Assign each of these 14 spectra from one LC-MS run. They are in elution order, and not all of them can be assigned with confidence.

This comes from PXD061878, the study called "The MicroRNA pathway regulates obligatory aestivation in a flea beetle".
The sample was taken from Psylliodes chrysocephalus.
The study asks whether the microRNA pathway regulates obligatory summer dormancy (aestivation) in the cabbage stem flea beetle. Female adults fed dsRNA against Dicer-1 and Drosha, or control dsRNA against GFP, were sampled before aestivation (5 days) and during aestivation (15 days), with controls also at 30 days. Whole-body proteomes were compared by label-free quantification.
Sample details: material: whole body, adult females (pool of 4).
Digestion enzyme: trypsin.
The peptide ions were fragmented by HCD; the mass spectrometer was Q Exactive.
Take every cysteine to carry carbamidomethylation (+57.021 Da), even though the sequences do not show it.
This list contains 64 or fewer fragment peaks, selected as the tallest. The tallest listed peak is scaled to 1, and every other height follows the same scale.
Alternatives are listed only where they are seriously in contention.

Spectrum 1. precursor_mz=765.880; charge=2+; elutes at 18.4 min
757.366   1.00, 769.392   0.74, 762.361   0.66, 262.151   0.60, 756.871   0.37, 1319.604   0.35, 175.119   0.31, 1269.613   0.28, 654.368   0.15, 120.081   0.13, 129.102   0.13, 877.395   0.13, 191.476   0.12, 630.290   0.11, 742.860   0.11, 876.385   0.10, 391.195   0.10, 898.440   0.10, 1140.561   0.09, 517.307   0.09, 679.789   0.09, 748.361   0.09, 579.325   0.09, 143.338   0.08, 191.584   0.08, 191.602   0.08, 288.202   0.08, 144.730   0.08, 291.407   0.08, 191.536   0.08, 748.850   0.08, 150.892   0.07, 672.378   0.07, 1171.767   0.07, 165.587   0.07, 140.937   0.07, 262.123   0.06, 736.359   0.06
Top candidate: RANALQN[Deamidated]ELEESR
Estimated confidence: confident, 99%
Not ruled out: none close
Theoretical neutral mass: 1529.7434 Da
Identified fragments: 175.119 is y1, 262.151 is y2, 391.195 is y3, 654.368 is b6, 756.871 is precursor-18^2, 757.366 is precursor-17^2, 762.361 is y6, 769.392 is b7, 877.395 is y7, 898.440 is b8, 1140.561 is b10, 1269.613 is b11

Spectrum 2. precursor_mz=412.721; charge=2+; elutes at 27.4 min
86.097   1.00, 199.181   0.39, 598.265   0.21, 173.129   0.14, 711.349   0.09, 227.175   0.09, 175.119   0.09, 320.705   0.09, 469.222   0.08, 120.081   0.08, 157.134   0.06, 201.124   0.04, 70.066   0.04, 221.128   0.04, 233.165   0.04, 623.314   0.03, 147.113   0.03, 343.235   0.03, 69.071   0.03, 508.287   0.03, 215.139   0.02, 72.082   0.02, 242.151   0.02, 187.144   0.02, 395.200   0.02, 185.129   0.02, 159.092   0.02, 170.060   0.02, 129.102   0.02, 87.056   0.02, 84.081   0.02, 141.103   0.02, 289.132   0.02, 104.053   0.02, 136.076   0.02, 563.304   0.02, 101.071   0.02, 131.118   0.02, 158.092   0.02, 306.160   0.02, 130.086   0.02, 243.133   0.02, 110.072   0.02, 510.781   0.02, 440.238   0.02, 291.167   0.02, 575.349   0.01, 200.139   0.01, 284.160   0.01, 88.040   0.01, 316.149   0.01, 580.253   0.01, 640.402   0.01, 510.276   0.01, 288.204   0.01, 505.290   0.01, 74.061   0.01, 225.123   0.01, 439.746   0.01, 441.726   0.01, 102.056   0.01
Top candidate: unidentified

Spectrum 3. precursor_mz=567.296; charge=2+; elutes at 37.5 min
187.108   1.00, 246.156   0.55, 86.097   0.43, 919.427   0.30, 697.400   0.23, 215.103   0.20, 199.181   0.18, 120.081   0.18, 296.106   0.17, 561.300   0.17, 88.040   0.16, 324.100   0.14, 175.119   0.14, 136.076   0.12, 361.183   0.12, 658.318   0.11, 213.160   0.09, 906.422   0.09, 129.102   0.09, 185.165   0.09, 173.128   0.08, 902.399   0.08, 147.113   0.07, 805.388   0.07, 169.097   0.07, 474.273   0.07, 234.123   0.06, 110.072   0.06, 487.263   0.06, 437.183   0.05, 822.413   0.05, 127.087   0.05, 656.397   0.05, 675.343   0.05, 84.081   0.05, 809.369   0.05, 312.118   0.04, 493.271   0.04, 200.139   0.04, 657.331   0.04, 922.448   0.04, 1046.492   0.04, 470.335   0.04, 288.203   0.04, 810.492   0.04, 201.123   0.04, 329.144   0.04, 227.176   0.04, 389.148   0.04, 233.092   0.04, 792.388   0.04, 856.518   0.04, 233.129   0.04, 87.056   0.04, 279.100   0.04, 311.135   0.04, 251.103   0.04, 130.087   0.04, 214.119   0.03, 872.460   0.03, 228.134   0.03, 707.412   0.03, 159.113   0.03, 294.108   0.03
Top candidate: unassigned

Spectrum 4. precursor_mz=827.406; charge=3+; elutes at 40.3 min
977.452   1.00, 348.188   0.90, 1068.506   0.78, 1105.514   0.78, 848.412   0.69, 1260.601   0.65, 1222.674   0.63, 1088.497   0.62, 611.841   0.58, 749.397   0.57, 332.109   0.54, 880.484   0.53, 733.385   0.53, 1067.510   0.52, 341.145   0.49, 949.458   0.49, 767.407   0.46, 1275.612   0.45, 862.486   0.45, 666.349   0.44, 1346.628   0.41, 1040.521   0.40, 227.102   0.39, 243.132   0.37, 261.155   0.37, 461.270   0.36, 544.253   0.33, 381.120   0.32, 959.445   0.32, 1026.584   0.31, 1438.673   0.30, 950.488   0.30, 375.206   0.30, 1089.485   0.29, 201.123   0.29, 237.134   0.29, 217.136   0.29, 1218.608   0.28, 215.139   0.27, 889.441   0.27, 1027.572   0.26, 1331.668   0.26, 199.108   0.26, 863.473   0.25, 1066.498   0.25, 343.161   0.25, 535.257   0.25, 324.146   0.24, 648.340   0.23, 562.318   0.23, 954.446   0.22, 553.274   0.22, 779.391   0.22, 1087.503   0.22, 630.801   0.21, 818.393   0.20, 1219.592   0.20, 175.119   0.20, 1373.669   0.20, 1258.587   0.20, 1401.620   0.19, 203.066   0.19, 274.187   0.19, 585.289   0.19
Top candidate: VHNTTLTLCYGLQEDGNTLSNK at M+2
Estimated confidence: confident, 99%
Not ruled out: none close
Theoretical neutral mass: 2477.1857 Da
Identified fragments: 201.123 is internal LS, 215.139 is internal TL, 237.134 is b2, 261.155 is y2, 348.188 is y3, 375.206 is b7-18^2, 381.120 is internal CYG, 461.270 is y4, 535.257 is b5-18, 544.253 is y10-18^2, 553.274 is b5, 562.318 is y5, 630.801 is b11^2, 648.340 is b6-18, 666.349 is b6, 733.385 is y7, 749.397 is b7-18, 767.407 is b7, 848.412 is y8, 862.486 is b8-18, 863.473 is b8-17, 880.484 is b8, 954.446 is y17-18^2, 959.445 is y9-18, 977.452 is y9, 1040.521 is b9, 1087.503 is y10-18, 1088.497 is y10-17, 1105.514 is y10, 1218.608 is y11, 1258.587 is y12-17, 1260.601 is b11, 1275.612 is y12, 1373.669 is b12, 1438.673 is y13

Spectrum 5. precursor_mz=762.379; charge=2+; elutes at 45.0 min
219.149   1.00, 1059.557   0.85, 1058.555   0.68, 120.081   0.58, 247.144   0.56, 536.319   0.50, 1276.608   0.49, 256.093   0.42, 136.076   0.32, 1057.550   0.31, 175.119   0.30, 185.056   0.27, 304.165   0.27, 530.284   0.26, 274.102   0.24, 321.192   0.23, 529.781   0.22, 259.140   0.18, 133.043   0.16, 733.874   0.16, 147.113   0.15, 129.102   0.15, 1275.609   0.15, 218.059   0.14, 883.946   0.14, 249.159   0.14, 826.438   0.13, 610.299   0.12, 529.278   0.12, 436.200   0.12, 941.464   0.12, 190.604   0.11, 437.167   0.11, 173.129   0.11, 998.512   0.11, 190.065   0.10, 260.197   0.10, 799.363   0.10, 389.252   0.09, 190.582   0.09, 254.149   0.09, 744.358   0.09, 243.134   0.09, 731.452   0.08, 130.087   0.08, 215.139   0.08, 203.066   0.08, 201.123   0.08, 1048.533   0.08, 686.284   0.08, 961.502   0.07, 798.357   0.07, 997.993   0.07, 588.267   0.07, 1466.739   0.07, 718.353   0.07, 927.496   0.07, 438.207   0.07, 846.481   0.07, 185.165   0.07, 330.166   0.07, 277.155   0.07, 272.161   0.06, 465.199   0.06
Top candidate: FVGCPDDTAANILK at M+3
Estimated confidence: likely, 75%
Not ruled out: none close
Identified fragments: 120.081 is F immonium, 129.102 is y1-18, 130.087 is y1-17, 133.043 is C(cam) immonium, 147.113 is y1, 219.149 is a2, 247.144 is b2, 260.197 is y2, 304.165 is b3, 529.278 is y10^2, 529.781 is y10^2 M+1, 530.284 is y10^2 M+2, 1057.550 is y10, 1058.555 is y10 M+1, 1059.557 is y10 M+2

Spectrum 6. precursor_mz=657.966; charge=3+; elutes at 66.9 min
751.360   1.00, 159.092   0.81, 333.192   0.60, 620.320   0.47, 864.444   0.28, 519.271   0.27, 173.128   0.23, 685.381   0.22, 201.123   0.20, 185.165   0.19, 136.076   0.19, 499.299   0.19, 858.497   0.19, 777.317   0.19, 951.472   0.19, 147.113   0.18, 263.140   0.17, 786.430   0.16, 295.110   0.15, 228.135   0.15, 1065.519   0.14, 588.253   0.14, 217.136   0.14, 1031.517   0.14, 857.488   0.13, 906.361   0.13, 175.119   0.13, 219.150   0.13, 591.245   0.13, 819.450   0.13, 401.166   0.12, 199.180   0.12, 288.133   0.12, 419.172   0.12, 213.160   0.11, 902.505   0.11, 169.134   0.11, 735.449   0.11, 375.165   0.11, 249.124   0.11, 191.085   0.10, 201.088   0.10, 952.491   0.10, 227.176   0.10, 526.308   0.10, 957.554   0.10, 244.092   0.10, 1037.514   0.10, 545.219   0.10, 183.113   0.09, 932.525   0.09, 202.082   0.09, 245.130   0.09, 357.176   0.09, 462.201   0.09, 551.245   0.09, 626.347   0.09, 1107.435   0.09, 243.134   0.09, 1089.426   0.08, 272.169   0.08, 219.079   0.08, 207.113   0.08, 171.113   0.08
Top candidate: MSKDEWENSIMTWWK at M+1
Estimated confidence: confident, 99%
Not ruled out: none close
Theoretical neutral mass: 1969.8703 Da
Identified fragments: 147.113 is y1, 159.092 is W immonium, 173.128 is internal SI-28, 183.113 is internal SI-18, 191.085 is a2, 201.123 is internal SI, 202.082 is internal NS, 217.136 is internal IM-28, 219.079 is b2, 244.092 is internal EN, 245.130 is internal IM, 288.133 is internal TW, 333.192 is y2, 401.166 is internal MTW-18, 419.172 is internal MTW, 462.201 is b4, 519.271 is y3, 545.219 is b9-18^2, 591.245 is b5, 620.320 is y4, 751.360 is y5, 777.317 is b6, 864.444 is y6, 906.361 is b7, 951.472 is y7, 1065.519 is y8, 1089.426 is b9-18, 1107.435 is b9

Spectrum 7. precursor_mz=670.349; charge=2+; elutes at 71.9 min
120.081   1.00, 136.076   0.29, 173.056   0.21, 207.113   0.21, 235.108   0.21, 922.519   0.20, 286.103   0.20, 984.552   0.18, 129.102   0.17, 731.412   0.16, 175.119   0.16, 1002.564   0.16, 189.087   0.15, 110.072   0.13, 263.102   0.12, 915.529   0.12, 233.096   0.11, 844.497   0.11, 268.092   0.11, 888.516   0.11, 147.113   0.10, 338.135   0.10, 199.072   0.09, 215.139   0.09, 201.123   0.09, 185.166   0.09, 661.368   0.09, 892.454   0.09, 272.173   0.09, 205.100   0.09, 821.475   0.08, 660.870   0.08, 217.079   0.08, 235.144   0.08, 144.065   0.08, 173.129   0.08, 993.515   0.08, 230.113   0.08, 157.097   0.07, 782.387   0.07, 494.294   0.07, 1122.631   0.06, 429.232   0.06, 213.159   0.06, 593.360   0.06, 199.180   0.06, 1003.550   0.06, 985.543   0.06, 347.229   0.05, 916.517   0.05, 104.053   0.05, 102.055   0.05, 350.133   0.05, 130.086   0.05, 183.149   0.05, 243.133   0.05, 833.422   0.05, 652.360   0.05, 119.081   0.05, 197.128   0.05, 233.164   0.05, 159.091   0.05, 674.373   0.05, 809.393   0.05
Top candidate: TMIALQFMLDR at M+1
Estimated confidence: possible, 55%
Not ruled out: SYSNWKLNSLK (unlikely, 5%)
Identified fragments, assuming the first: 104.053 is M immonium, 120.081 is F immonium, 175.119 is y1, 205.100 is a2, 233.096 is b2, 809.393 is y6, 993.515 is y8

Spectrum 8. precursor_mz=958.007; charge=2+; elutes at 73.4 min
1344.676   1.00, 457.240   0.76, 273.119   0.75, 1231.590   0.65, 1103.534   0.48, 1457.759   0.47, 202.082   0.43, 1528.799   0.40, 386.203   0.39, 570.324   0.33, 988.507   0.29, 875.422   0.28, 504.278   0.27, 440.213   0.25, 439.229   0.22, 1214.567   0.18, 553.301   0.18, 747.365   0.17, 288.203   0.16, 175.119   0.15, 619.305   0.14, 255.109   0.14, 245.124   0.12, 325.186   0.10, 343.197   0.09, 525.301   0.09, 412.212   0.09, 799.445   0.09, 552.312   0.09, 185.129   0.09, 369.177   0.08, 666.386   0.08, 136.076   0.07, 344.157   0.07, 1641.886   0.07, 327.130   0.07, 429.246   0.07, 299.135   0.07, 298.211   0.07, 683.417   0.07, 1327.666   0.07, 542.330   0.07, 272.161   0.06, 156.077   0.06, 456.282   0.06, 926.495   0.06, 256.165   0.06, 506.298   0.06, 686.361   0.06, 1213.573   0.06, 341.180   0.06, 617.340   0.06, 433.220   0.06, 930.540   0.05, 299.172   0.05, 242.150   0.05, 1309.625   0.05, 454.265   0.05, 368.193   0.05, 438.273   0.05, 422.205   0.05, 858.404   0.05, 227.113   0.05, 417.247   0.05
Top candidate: NSALAILQDIQQDSEIR at M+1
Estimated confidence: confident, 99%
Not ruled out: none close
Theoretical neutral mass: 1912.9854 Da
Identified fragments: 175.119 is y1, 185.129 is internal AL, 202.082 is b2, 242.150 is internal LQ, 245.124 is a3, 255.109 is b3-18, 256.165 is internal ALA, 272.161 is internal SAL, 273.119 is b3, 288.203 is y2, 298.211 is internal LAI, 343.197 is internal SALA, 368.193 is b4-18, 369.177 is b4-17, 386.203 is b4, 417.247 is y3, 429.246 is a5, 439.229 is b5-18, 440.213 is b5-17, 457.240 is b5, 504.278 is y4, 542.330 is a6, 552.312 is b6-18, 553.301 is b6-17, 570.324 is b6, 619.305 is y5, 666.386 is b7-17, 747.365 is y6, 875.422 is y7, 926.495 is b9, 988.507 is y8, 1103.534 is y9, 1213.573 is y10-18, 1214.567 is y10-17, 1231.590 is y10, 1344.676 is y11, 1457.759 is y12, 1528.799 is y13, 1641.886 is y14

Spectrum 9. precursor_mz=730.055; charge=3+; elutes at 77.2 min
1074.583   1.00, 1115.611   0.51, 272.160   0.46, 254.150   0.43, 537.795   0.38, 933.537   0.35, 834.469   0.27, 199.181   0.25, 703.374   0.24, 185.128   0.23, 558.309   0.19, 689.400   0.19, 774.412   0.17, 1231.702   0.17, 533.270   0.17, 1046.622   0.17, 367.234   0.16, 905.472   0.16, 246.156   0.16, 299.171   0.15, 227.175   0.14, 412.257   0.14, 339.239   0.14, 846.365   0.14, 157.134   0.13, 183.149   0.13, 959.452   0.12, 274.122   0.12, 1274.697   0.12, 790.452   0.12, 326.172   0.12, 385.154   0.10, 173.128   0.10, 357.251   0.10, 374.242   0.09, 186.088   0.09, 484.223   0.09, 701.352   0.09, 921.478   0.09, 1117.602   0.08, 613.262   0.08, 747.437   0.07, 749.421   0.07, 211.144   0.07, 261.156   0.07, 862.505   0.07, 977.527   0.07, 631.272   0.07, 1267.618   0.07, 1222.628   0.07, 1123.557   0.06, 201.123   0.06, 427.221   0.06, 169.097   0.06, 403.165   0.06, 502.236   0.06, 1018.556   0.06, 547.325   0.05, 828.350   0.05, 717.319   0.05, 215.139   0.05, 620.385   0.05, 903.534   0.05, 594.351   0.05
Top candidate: ELCVESQIIPLDTPAFNIK at M+1
Estimated confidence: confident, 99%
Not ruled out: none close
Theoretical neutral mass: 2186.1293 Da
Identified fragments: 215.139 is a2, 261.156 is y4^2, 326.172 is internal PLD, 374.242 is y3, 385.154 is b3-18, 403.165 is b3, 427.221 is internal PLDT, 484.223 is b4-18, 502.236 is b4, 558.309 is y10^2, 613.262 is b5-18, 631.272 is b5, 689.400 is y6, 790.452 is y7, 828.350 is b7-18, 846.365 is b7, 905.472 is y8, 959.452 is b8, 1018.556 is y9, 1115.611 is y10

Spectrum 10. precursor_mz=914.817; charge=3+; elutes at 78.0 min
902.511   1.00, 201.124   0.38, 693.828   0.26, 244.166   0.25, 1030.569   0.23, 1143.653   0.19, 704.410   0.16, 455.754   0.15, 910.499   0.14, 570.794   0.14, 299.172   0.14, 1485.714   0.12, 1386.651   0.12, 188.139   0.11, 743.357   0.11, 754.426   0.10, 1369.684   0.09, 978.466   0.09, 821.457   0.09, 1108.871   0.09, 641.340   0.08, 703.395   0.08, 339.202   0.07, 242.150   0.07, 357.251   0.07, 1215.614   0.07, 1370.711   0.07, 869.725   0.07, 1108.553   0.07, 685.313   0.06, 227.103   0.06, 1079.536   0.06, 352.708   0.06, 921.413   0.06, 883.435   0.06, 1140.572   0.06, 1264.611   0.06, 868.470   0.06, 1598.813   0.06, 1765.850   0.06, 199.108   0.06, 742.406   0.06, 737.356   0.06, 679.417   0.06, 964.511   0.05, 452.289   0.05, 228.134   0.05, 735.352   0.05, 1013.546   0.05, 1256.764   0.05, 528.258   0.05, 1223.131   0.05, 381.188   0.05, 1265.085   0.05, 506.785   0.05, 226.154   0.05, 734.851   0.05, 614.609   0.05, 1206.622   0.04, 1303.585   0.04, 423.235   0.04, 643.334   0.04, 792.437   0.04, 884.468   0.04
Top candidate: SHGVFLLNSNAMDVILQPTPAITFR at M+1
Estimated confidence: confident, 99%
Not ruled out: none close
Theoretical neutral mass: 2740.4371 Da
Identified fragments: 199.108 is internal PT, 228.134 is internal LN, 242.150 is internal LQ, 339.202 is internal LQP, 352.708 is y6^2, 381.188 is b4, 423.235 is y3, 452.289 is internal ILQP, 506.785 is y9-18^2, 528.258 is b5, 570.794 is b11^2, 641.340 is b6, 685.313 is b13-17^2, 693.828 is b13^2, 704.410 is y6, 734.851 is b14-17^2, 735.352 is b14-17^2 M+1, 743.357 is b14^2, 754.426 is b7, 792.437 is y14-18^2, 868.470 is b8, 902.511 is y8, 1013.546 is y9-17, 1030.569 is y9, 1140.572 is b11, 1143.653 is y10, 1386.651 is b13, 1485.714 is b14, 1598.813 is b15

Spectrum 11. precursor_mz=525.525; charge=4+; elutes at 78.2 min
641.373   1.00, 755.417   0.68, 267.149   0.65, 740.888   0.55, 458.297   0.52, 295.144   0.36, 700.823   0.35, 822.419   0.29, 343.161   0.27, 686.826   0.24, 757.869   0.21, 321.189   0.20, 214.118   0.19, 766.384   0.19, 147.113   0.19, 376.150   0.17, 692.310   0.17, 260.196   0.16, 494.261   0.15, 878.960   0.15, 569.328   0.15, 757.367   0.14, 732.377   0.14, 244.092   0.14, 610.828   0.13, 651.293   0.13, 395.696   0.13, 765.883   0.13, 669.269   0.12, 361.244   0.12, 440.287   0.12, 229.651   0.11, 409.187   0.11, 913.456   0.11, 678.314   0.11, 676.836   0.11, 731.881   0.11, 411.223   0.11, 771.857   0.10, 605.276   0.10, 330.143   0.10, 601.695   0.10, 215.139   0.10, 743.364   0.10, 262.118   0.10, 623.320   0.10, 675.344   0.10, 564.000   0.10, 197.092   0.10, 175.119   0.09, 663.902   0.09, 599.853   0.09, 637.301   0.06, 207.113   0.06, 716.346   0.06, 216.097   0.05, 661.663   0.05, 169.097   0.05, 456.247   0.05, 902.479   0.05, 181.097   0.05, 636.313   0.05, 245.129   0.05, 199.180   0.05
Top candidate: VNEIYPYLLQELQPTLK + a calcium ion in place of two protons (+37.947 Da) (site open)
Estimated confidence: probable, 90%
Not ruled out: none close
Identified fragments: 147.113 is y1, 197.092 is b2-17, 214.118 is b2, 229.651 is y4^2, 260.196 is y2, 343.161 is b3, 361.244 is y3, 440.287 is y4-18, 456.247 is b4, 458.297 is y4, 569.328 is y5-17, 610.828 is y10^2, 731.881 is y12-18^2, 732.377 is y12-17^2, 740.888 is y12^2, 822.419 is y13^2, 878.960 is y14^2

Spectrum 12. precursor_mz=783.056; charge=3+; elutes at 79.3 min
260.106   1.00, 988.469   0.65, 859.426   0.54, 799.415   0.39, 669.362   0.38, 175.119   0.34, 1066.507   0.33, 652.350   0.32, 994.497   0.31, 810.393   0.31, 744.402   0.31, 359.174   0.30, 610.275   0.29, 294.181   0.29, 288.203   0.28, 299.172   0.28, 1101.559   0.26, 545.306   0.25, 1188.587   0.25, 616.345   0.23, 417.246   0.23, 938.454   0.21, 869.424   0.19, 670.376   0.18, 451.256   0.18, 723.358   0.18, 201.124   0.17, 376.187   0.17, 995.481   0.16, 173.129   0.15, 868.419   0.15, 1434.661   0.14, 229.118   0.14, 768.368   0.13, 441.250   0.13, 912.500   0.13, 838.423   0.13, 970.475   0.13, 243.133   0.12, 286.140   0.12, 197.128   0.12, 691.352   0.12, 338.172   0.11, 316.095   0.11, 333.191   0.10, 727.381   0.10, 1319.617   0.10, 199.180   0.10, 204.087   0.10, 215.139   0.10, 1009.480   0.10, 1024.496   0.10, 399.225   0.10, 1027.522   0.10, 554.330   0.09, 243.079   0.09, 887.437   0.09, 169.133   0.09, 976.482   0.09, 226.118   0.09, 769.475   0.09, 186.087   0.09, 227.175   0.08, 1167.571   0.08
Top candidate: MQVPPVFIDMSLEDQAQELR at M+1
Estimated confidence: confident, 99%
Not ruled out: none close
Theoretical neutral mass: 2345.1396 Da
Identified fragments: 169.133 is internal VP-28, 173.129 is internal SL-28, 175.119 is y1, 197.128 is internal VP, 201.124 is internal SL, 215.139 is internal LE-28, 229.118 is internal ID, 243.079 is b2-17, 243.133 is internal LE, 260.106 is b2, 288.203 is y2, 294.181 is internal VPP, 359.174 is b3, 376.187 is internal FID, 417.246 is y3, 441.250 is internal PPVF, 545.306 is y4, 554.330 is internal PPVFI, 616.345 is y5, 652.350 is b6, 669.362 is internal PPVFID, 727.381 is y6-17, 744.402 is y6, 799.415 is b7, 859.426 is y7, 912.500 is b8, 988.469 is y8, 994.497 is y17^2, 1027.522 is b9, 1101.559 is y9, 1188.587 is y10, 1319.617 is y11, 1434.661 is y12

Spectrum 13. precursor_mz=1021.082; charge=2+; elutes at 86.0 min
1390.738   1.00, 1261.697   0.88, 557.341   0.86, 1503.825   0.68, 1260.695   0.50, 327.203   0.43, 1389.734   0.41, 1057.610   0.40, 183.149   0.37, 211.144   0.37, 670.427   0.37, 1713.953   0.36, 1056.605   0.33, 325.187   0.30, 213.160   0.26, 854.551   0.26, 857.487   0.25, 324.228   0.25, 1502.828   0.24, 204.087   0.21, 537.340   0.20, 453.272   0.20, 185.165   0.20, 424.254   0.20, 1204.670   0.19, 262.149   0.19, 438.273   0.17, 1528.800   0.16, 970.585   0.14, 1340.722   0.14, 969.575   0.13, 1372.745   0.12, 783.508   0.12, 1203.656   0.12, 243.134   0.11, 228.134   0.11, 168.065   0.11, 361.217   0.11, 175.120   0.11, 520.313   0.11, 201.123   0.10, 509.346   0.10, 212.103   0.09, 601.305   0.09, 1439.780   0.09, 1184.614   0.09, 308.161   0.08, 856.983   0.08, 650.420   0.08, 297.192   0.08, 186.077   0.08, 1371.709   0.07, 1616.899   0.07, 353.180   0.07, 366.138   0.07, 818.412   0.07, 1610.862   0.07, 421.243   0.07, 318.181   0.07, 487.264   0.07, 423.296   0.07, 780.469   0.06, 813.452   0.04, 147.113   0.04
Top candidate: VLNPIIEGFSDAILPVVSR at M+2
Estimated confidence: confident, 99%
Not ruled out: none close
Theoretical neutral mass: 2038.1463 Da
Identified fragments: 175.120 is y1, 185.165 is a2, 213.160 is b2, 262.149 is y2, 324.228 is internal PII, 325.187 is internal LNP, 327.203 is b3, 361.217 is y3, 423.296 is internal ILPV, 424.254 is b4, 438.273 is internal LNPI, 453.272 is internal PIIE, 509.346 is a5, 520.313 is b5-17, 537.340 is b5, 557.341 is y5, 650.420 is b6, 670.427 is y6, 783.508 is y7, 854.551 is y8, 856.983 is y16^2, 857.487 is y16^2 M+1, 969.575 is y9, 970.585 is y9 M+1, 1056.605 is y10, 1057.610 is y10 M+1, 1203.656 is y11, 1260.695 is y12, 1261.697 is y12 M+1, 1371.709 is y13-18, 1389.734 is y13, 1390.738 is y13 M+1, 1502.828 is y14, 1503.825 is y14 M+1

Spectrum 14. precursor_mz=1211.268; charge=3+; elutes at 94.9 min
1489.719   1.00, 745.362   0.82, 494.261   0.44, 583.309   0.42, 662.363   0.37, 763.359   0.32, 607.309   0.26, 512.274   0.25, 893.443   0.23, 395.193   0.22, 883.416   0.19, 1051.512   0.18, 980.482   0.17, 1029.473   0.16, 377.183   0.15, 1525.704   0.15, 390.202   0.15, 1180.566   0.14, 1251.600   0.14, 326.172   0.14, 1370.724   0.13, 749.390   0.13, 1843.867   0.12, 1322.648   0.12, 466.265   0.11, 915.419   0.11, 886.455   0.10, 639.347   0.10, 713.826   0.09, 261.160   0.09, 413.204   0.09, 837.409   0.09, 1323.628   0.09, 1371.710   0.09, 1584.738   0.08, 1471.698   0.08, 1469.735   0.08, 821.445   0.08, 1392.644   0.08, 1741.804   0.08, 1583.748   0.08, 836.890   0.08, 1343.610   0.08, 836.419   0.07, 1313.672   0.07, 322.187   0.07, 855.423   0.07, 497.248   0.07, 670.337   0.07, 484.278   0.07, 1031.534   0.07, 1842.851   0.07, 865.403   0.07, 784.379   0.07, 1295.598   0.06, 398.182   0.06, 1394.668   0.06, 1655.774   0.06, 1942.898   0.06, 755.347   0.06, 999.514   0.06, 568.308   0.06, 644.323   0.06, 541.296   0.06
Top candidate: AVLDAAENMNPWNVFLELLPPDSGQSTLPTFDK at M+2
Estimated confidence: probable, 90%
Not ruled out: none close
Theoretical neutral mass: 3628.7760 Da
Identified fragments: 390.202 is internal FLE, 398.182 is internal NPW, 497.248 is internal PWNV, 541.296 is b6, 607.309 is y5, 670.337 is b7, 745.362 is y14^2, 784.379 is b8, 821.445 is y7, 915.419 is b9, 1029.473 is b10, 1180.566 is y11, 1295.598 is y12, 1392.644 is y13, 1471.698 is y14-18, 1489.719 is y14, 1525.704 is b14, 1655.774 is b15-17